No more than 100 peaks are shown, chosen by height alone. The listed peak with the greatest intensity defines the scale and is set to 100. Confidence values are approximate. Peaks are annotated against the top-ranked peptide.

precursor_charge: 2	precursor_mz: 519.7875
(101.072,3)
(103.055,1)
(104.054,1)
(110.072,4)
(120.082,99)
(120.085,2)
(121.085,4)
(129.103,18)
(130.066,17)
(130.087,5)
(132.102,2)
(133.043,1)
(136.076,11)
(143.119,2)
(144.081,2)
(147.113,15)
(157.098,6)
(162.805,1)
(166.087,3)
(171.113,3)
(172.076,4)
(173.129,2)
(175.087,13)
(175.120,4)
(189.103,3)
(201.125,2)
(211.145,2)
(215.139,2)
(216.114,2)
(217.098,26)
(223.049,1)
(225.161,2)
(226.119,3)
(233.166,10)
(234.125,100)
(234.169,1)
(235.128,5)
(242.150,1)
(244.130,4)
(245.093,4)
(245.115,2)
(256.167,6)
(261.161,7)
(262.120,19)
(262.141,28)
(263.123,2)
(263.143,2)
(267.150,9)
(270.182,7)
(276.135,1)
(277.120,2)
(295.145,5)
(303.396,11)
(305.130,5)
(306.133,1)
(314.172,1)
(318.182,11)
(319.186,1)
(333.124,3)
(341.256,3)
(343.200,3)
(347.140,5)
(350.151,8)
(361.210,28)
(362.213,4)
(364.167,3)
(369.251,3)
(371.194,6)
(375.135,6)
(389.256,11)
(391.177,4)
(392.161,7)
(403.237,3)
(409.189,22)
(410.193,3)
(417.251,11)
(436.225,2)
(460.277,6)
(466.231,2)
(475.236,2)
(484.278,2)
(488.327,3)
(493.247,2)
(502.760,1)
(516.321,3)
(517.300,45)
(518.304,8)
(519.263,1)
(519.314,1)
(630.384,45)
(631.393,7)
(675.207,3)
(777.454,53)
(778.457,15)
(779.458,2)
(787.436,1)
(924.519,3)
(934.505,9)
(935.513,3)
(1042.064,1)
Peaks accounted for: 147.11 is y1+, 262.14 is y2+, 361.21 is y3+, 460.28 is y4+, 517.30 is y5+, 630.38 is y6+, 777.45 is y7+, 924.52 is y8+, 262.12 is b2+, 409.19 is b3+, 129.10 is y1-H2O+, 130.09 is y1-NH3+, 244.13 is y2-H2O+, 245.12 is y2-NH3+, 343.20 is y3-H2O+, 245.09 is b2-NH3+, 391.18 is b3-H2O+, 392.16 is b3-NH3+, 234.13 is a2+, 143.12 is internal IG-CO, 157.10 is internal GV, 171.11 is internal IG, 233.17 is internal FI-CO, 256.17 is internal GVV, 261.16 is internal FI, 267.15 is internal FF-CO, 270.18 is internal IGV, 295.15 is internal FF, 314.17 is internal VVD, 318.18 is internal FIG, 369.25 is internal IGVV, 371.19 is internal GVVD, 417.25 is internal FIGV, 120.08 is imm F, 121.09 is imm F 13C, 234.17 is internal FI-CO 13C, 235.13 is a2+ 13C, 263.12 is b2+ 13C, 263.14 is y2+ 13C, 319.19 is internal FIG 13C, 362.21 is y3+ 13C, 410.19 is b3+ 13C, 518.30 is y5+ 13C, 631.39 is y6+ 13C, 778.46 is y7+ 13C, 779.46 is y7+ 13C2
Possible sequences:
1. NFFIGVVDK (99%)
Chemical formula: C50H75N11O13
Monoisotopic mass: 1037.5546 Da
Mass error: +5.6 ppm
Cleavages seen: 8 of 8
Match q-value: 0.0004
Protein match: Complex I assembly factor Egm, mitochondrial (Egm, Q5U117)
Location: 72-80
Species: Drosophila melanogaster
Order not fixed by the main ion series: none

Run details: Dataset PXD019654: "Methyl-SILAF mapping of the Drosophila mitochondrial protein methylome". In terms of species, the sample is from Drosophila melanogaster. The digest was prepared with trypsin. Fragmentation = HCD.